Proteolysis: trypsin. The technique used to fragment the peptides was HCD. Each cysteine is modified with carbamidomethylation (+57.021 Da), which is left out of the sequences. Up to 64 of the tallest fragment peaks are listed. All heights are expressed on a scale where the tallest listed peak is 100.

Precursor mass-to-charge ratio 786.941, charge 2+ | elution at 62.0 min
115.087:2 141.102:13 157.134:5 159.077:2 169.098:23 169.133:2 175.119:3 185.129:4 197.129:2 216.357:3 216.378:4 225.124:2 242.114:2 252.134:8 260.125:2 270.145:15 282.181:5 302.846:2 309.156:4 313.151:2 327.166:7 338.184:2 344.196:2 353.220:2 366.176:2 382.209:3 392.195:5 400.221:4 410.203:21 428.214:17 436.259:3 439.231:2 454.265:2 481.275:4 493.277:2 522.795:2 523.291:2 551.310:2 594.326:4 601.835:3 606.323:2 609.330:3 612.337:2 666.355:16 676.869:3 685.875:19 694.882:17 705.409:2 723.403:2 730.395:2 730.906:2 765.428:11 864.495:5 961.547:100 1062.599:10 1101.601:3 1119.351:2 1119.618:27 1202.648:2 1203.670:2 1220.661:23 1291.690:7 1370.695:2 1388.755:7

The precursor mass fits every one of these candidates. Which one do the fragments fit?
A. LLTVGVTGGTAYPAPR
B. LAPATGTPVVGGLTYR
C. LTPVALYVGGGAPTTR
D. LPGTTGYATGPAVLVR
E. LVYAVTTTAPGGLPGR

B, i.e. LAPATGTPVVGGLTYR.

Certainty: 99%
Identified fragments:
- 175.12: y(1)
- 338.18: y(2)
- 439.23: y(3)
- 609.33: y(5)
- 666.36: y(6)
- 765.43: y(7)
- 864.50: y(8)
- 961.55: y(9)
- 481.28: y(9)++
- 1062.60: y(10)
- 1119.62: y(11)
- 1220.66: y(12)
- 1291.69: y(13)
- 1388.76: y(14)
- 694.88: y(14)++
- 730.40: y(15)++
- 185.13: b(2)
- 282.18: b(3)
- 353.22: b(4)
- 454.27: b(5)
- 612.34: b(7)
- 522.80: y(10)-H2O++
- 523.29: y(10)-NH3++
- 1101.60: y(11)-H2O
- 551.31: y(11)-H2O++
- 1202.65: y(12)-H2O
- 601.84: y(12)-H2O++
- 685.88: y(14)-H2O++
- 436.26: b(5)-H2O
- 493.28: b(6)-H2O
- 594.33: b(7)-H2O
- 157.13: a(2)
- 141.10: internal AP-CO
- 159.08: internal TG
- 169.10: internal AP
- 169.13: internal PV-CO
- 197.13: internal PV
- 242.11: internal TGT-H2O
- 252.13: internal PAT-H2O
- 260.13: internal TGT
- 270.15: internal PAT
- 327.17: internal PATG
- 428.21: internal PATGT